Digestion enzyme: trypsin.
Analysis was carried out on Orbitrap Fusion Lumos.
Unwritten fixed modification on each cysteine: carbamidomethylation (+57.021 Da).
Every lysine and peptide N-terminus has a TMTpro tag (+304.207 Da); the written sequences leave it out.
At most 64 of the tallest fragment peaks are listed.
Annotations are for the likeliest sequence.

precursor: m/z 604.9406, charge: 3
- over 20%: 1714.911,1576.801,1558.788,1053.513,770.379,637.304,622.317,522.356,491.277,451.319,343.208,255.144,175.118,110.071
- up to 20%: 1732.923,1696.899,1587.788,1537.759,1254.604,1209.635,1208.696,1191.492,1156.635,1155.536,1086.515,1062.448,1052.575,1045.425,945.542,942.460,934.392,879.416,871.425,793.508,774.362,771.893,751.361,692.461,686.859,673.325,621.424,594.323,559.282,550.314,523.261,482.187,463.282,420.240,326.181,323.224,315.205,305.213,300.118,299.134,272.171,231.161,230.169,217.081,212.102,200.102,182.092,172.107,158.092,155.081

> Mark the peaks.
y1 = 175.118, y4 = 523.261, y5 = 637.304, y6 = 774.362, y7 = 934.392, y8 = 1062.448, y9 = 1191.492, b1 = 420.240, b2 = 491.277, b3 = 622.317, b4 = 751.361, b5 = 879.416, y1-17 = 158.092, y8-17 = 1045.425, a2 = 463.282, a3 = 594.323, immonium H = 110.071, intact tag = 305.213

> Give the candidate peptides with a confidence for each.
DAMEQCHNYNAR (near certain)

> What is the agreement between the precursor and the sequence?
m/z (calc) = 604.9407; error = -0.2 ppm.

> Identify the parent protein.
Zinc finger protein ubi-d4 (Dpf2, Q61103), residues 19 to 30.

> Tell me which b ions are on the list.
b1, b2, b3, b4 and b5.

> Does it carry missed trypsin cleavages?
No.